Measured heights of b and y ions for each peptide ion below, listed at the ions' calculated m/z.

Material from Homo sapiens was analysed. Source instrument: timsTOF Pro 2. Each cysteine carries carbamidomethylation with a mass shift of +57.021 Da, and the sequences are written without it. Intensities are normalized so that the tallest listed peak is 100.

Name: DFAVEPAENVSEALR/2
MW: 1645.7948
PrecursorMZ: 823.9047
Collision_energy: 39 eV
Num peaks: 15
263.10 88 b2
334.14 100 b3
359.24 33 y3
433.21 48 b4
488.28 45 y4
562.25 63 b5
575.31 42 y5
674.38 48 y6
788.43 24 y7
859.38 22 b8
917.47 26 y8
988.51 36 y9
1085.56 63 y10
1214.60 26 y11
1313.67 36 y12

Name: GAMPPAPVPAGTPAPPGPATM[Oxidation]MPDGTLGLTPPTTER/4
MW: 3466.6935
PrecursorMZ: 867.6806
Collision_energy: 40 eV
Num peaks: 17
357.16 95 b4
506.26 65 y4
542.80 82 y10++
593.33 58 y11++
603.31 100 y5
679.35 67 y13++
700.36 73 y6
721.37 74 b8
727.88 92 y14++
801.41 39 y7
866.92 76 y16++
914.49 68 y8
971.52 61 y9
1047.53 70 b12
1078.52 90 y21++
1127.05 84 y22++
1215.62 55 b14

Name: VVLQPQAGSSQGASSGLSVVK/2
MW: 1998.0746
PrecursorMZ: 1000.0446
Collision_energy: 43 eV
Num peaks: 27
199.14 28 b2
246.18 26 y2
312.23 24 b3
345.25 5 y3
432.28 55 y4
440.29 100 b4
537.34 26 b5
545.37 13 y5
602.39 20 y6
665.40 21 b6
689.42 28 y7
736.44 27 b7
776.45 31 y8
793.46 23 b8
847.49 17 y9
880.49 22 b9
904.51 26 y10
967.52 34 b10
1032.57 22 y11
1119.60 26 y12
1206.63 23 y13
1223.64 27 b13
1263.65 26 y14
1310.67 10 b14
1334.69 18 y15
1559.80 5 y17
1567.81 11 b17

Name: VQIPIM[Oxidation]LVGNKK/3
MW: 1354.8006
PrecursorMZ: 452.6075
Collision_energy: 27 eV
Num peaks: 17
228.13 18 b2
275.21 21 y2
341.22 32 b3
389.25 14 y3
438.27 46 b4
446.27 40 y4
459.78 38 y8++
508.30 100 y9++
545.34 54 y5
551.36 40 b5
564.84 57 y10++
628.87 27 y11++
658.42 95 y6
698.39 14 b6
805.46 46 y7
918.54 29 y8
1015.60 27 y9

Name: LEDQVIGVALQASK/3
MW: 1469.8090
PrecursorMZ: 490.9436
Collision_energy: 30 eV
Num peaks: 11
243.13 55 b2
305.18 35 y3
358.16 29 b3
433.24 53 y4
486.22 31 b4
546.32 48 y5
585.29 40 b5
617.36 57 y6
716.43 59 y7
773.45 100 y8
886.54 30 y9

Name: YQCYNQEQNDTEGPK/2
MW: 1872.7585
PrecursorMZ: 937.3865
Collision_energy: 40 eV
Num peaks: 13
292.13 84 b2
301.19 77 y3
452.16 47 b3
531.28 77 y5
615.22 100 b4
646.30 47 y6
729.27 36 b5
760.35 49 y7
888.41 63 y8
986.37 14 b7
1017.45 52 y9
1114.43 34 b8
1145.51 33 y10

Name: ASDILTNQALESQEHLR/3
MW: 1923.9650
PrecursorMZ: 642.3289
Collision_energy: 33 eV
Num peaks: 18
274.10 41 b3
385.20 26 y6++
387.19 100 b4
425.26 28 y3
500.27 20 b5
554.30 39 y4
605.81 37 y10++
662.83 28 y11++
713.36 96 y12++
715.36 30 b7
769.40 18 y6
769.90 47 y13++
826.44 21 y14++
883.96 50 y15++
898.44 26 y7
1011.52 17 y8
1082.56 3 y9
1210.62 38 y10

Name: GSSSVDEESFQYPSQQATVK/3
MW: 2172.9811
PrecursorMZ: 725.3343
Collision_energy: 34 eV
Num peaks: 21
347.23 45 y3
418.19 66 b5
418.27 52 y4
429.74 100 y8++
511.27 79 y9++
546.32 42 y5
575.30 71 y10++
674.38 70 y6
692.35 44 y12++
756.87 58 y13++
761.42 72 y7
791.31 37 b8
858.47 66 y8
878.34 24 b9
878.90 53 y15++
1021.53 42 y9
1025.41 97 b10
1149.59 48 y10
1153.46 52 b11
1296.66 15 y11
1316.53 22 b12